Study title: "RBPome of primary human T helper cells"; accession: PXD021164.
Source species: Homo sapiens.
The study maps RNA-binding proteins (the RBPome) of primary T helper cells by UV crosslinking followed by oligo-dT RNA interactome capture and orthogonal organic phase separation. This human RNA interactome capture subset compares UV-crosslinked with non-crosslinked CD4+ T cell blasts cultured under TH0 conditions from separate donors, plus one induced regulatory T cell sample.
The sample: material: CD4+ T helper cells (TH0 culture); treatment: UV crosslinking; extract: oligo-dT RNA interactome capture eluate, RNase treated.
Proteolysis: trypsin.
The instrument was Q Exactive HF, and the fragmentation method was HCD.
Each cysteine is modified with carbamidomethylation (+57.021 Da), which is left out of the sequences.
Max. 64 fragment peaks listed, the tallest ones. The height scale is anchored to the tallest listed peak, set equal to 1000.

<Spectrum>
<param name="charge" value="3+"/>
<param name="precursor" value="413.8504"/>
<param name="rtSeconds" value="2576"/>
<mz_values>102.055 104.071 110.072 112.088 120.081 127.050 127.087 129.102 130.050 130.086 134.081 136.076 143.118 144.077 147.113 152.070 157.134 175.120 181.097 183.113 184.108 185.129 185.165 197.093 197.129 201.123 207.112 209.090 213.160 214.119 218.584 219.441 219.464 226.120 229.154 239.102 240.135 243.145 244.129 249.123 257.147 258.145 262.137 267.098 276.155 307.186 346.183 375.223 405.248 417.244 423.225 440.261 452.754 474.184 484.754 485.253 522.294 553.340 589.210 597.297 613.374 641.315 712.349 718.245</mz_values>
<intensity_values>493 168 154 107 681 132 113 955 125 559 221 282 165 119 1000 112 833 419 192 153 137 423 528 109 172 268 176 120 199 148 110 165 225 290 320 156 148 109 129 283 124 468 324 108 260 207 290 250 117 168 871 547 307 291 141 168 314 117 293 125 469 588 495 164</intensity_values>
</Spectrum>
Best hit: DKDDDEVFEK
Conf.: high
Other candidates: none found
Modifications: none
Calculated monoisotopic mass: 1238.5303 Da
Mass error: -0.7 ppm
Intensity explained: 36%
Bonds covered: 7 of 9
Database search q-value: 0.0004
Taxon: Homo sapiens
Observed mass: 1238.529 Da
Assigned peaks: 147.113 y1 | 129.102 y1-H2O | 423.225 y3 | 120.081 Imm-F | 130.086 y1-NH3 | 102.055 Imm-E | 258.145 y2-H2O | 522.294 y4 | 589.210 b5 | 474.184 b4 | 226.120 b2-H2O | 276.155 y2 | 244.129 b2